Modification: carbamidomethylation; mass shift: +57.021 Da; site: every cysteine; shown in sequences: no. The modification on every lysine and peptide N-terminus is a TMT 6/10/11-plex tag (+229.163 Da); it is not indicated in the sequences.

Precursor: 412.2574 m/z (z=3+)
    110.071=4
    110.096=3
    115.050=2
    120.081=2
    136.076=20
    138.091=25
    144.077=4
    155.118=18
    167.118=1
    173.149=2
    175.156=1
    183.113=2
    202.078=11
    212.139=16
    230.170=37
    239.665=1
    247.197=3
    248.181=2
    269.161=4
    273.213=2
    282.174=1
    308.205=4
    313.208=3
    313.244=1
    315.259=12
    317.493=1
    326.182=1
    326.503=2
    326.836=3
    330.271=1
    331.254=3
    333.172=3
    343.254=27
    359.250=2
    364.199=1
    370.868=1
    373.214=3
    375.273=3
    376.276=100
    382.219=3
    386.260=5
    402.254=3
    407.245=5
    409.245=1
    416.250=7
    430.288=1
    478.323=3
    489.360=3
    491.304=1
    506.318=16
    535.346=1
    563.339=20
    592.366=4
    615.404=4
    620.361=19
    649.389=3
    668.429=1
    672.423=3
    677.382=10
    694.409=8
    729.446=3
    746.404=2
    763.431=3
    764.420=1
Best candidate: IYGNS(-18.01)IK [very likely]
PTMs: dehydration on S5
Formula: C52[13C]8H97N11[15N]2O14
Monoisotopic mass: 1233.7487 Da
Error: +1.3 ppm
Matched intensity: 61%
Cleavages seen: 6 of 6
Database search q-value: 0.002
Labelled peaks:
376.276	y1
230.170	whole tag
343.254	b1
563.339	b3
136.076	imm(Y)
155.118	int(S(-18.01)I-CO)
506.318	b2
315.259	a1
677.382	b4
489.360	y2
672.423	y4
729.446	y5
649.389	a4
478.323	a2
359.250	y1-NH3
183.113	int(S(-18.01)I)
746.404	b5
535.346	a3

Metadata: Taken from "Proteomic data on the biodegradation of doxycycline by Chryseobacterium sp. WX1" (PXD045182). Material from Chryseobacterium sp. P567 was analysed. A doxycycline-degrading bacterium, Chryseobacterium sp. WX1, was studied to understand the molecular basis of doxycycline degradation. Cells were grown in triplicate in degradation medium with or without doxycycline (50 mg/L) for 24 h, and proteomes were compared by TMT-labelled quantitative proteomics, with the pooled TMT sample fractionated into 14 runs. Experimental condition: strain: WX1; material: cells; time: 24 h; medium: doxycycline degradation medium. Proteins were cut into peptides with trypsin. Fragmentation was carried out by HCD, with Orbitrap Exploris 480 as the instrument.